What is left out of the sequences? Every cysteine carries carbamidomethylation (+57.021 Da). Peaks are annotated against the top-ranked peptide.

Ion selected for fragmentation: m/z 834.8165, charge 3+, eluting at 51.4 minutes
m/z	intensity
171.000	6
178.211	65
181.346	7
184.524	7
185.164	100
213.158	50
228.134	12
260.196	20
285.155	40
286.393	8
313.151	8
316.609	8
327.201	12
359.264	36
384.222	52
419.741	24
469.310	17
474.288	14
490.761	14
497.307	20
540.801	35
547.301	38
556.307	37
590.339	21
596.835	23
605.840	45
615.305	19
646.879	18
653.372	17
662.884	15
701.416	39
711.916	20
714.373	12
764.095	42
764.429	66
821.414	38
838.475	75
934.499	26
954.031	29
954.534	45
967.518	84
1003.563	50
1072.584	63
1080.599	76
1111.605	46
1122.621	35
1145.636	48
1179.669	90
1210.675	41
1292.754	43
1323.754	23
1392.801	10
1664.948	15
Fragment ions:
260.196 y2
359.264 y3
474.288 y4
701.416 y6
838.475 y7
419.741 y7 2+
967.518 y8
1080.599 y9
540.801 y9 2+
1179.669 y10
590.339 y10 2+
1292.754 y11
646.879 y11 2+
954.031 y17 2+
1003.563 y18 2+
1145.636 y21 2+
764.095 y21 3+
213.158 b2
327.201 b3
384.222 b4
497.307 b5
1111.605 b11
556.307 b11 2+
1210.675 b12
605.840 b12 2+
1323.754 b13
711.916 b14 2+
1664.948 b16
1072.584 b20 2+
547.301 b11-H2O 2+
596.835 b12-H2O 2+
653.372 b13-H2O 2+
185.164 a2
469.310 a5
228.134 internal IN
285.155 internal ING
764.429 y21 3+ iso1
954.534 y17 2+ iso1
First choice: VINGLVDKGNTVIVIEHNLDVIK, probability 99%
Precursor mass error: +2.4 ppm; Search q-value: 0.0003; From protein: UvrABC system protein A (uvrA, A0QYW4); Neutral mass: 2501.428 Da; Order not fixed by the main ion series: V1-I2, D7-T11, N18-L19, I22-K23

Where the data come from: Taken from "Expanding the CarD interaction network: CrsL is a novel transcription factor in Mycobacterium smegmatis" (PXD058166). Taxonomy: Mycolicibacterium smegmatis. Sample details: material: cells; genotype: ApeB-FLAG; treatment: anhydrotetracycline induction; dose: 10 ng/mL anhydrotetracycline; time: exponential phase (6 h); medium: Middlebrook 7H9 with 0.2% glycerol and 0.05% Tween 80; extract: anti-FLAG immunoprecipitation eluate. Enzymatic digestion was performed using trypsin. The peptide ions were fragmented by HCD; the mass spectrometer was Orbitrap Fusion Lumos.